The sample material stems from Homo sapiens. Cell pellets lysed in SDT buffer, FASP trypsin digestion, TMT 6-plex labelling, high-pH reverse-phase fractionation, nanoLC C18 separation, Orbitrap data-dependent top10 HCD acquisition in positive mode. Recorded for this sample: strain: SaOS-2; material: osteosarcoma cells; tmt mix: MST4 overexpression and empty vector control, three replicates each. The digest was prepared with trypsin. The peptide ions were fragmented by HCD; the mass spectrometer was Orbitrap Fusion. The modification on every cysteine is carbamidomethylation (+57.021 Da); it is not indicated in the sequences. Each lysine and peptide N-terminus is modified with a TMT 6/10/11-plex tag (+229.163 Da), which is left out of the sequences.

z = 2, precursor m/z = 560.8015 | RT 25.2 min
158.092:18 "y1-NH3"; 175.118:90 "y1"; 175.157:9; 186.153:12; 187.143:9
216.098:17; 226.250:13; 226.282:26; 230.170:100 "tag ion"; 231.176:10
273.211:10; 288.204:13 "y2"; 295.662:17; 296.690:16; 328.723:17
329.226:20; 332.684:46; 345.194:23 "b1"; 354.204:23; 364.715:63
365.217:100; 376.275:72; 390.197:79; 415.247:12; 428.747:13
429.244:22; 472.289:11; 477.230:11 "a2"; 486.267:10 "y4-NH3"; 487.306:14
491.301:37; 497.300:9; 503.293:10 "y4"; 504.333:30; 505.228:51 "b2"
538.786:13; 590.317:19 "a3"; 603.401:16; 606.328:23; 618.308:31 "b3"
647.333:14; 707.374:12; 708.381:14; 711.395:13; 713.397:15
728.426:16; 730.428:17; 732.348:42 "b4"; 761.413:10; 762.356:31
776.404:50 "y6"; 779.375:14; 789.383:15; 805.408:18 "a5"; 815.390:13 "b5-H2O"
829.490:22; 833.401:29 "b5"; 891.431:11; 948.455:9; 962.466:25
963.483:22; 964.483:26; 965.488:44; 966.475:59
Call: DCINTIR
Certainty: firm
Theoretical neutral mass: 1119.5909 Da
Precursor mass error: -2.2 ppm
Explained intensity: 31%
Cleavages seen: 6 of 6
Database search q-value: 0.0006
Neutral mass: 1119.588 Da
Order taken from the database: none